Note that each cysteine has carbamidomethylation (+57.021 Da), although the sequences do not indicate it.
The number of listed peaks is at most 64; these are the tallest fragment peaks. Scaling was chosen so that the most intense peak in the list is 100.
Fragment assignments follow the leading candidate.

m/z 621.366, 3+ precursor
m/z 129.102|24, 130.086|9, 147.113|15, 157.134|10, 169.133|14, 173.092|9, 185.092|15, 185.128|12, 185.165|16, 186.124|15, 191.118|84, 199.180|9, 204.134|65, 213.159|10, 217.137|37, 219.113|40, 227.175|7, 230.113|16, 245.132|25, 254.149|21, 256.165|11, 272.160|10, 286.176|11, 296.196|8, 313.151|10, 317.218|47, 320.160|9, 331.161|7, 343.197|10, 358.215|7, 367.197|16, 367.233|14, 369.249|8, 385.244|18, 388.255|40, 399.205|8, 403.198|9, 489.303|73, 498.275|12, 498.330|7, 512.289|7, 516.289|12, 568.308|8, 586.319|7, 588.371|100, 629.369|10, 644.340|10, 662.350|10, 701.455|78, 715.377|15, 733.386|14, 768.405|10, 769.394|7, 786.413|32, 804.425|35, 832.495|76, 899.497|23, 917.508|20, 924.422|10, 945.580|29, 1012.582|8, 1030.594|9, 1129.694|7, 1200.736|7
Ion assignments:
y1 +K	147.113
y2 +G	204.134
y3 +L	317.218
y4 +A	388.255
y5 +T	489.303
y6 +V	588.371
y7 +L	701.455
y8 +M	832.495
y9 +L	945.580
y11 +AL	1129.694
y12 +A	1200.736
b2 +AF	219.113
b3 +T	320.160
b6 +TQL	662.350
b7 +A	733.386
b8 +A	804.425
b9 +L	917.508
b10 +L	1030.594
y1-H2O	129.102
y1-NH3	130.086
y2-H2O	186.124
y6-NH3++	286.176
b4-H2O	403.198
b6-H2O	644.340
b7-H2O	715.377
b8-H2O	786.413
b9-H2O	899.497
b10-H2O	1012.582
a2	191.118
int LA-CO	157.134
int TA	173.092
int LA	185.128
int LV-CO	185.165
int LL-CO	199.180
int LV	213.159
int LM-CO	217.137
int LL	227.175
int TQ	230.113
int LM	245.132
int VTA-H2O	254.149
int LAA	256.165
int VTA	272.160
int TTQ-H2O	313.151
int TTQ	331.161
int TQL	343.197
int LLM	358.215
int LAAL	369.249
int LVTA	385.244
Hits: {"AFTTQLAALLMLVTALGK": "99%"}
Molecular formula: C86H148N20O23S | Calculated monoisotopic mass: 1861.0747 Da | Matched intensity: 88% | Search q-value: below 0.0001

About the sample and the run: Organism(s): Aliivibrio salmonicida LFI1238. Proteins were subjected to digestion with trypsin. Fragmentation by HCD; spectra measured on Q Exactive.